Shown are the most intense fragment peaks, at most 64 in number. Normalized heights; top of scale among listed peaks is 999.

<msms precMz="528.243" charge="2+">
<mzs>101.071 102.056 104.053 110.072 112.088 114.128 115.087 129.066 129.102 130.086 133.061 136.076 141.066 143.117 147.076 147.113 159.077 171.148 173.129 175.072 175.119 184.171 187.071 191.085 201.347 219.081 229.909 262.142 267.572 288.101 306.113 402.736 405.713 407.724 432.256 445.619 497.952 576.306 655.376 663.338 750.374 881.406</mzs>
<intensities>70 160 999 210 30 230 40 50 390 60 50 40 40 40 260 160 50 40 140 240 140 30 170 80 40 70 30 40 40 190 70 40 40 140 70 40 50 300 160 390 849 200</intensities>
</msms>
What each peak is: 175.119 (y1) | 432.256 (y4) | 576.306 (y6) | 663.338 (y7) | 750.374 (y8) | 881.406 (y9) | 175.072 (b2) | 306.113 (b3) | 288.101 (b3-H2O) | 147.076 (a2) | 191.085 (int(SM-CO)) | 219.081 (int(SM)) | 104.053 (Imm-M) | 112.088 (Imm-R-NH3)
Leading candidate: SSMSSGSGSLR
Probability: 99%
Alternative assignments: none close
Explained intensity: 60%
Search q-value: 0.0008
Observed mass: 1054.471 Da
Cleavage: one end was not made by the enzyme
Order not shown by the fragments: G6-S7, G8-L10

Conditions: The sample is from Mus musculus. Sample details: material: brain. The proteins had been digested by trypsin. The mass spectrometer was Q Exactive.